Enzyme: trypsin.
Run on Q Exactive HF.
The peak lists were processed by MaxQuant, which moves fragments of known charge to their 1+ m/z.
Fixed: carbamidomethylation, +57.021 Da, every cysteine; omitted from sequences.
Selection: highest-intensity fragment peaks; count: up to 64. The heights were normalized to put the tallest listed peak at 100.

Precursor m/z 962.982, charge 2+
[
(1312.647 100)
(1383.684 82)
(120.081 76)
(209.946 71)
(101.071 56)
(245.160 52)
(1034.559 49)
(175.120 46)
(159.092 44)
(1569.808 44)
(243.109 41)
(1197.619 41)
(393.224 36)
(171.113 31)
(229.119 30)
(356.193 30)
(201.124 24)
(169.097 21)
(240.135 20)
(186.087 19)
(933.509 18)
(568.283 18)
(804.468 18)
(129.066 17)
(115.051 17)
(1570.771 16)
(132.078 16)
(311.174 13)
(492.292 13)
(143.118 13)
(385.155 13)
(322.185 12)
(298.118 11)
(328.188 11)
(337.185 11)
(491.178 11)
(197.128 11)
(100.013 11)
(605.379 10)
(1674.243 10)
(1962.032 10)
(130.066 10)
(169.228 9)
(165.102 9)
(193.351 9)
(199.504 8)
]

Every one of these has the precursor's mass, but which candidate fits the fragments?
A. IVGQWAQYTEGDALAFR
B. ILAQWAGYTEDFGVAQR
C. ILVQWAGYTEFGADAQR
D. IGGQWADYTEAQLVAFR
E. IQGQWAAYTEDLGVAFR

D: IGGQWADYTEAQLVAFR. Matches (b and y ions) = 3 for A, 1 for B, 1 for C, 13 for D and 5 for E.

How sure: 0.99
Marked peaks: 1312.647 y11, 1383.684 y12, 120.081 Imm-F, 101.071 Imm-Q, 1034.559 y9, 175.120 y1, 159.092 Imm-W, 243.109 int(GGQ), 1197.619 y10, 393.224 y3, 171.113 b2, 356.193 b4, 186.087 int(GQ), 933.509 y8, 804.468 y7, 115.051 int(GG), 492.292 y4, 143.118 a2, 322.185 y2, 605.379 y5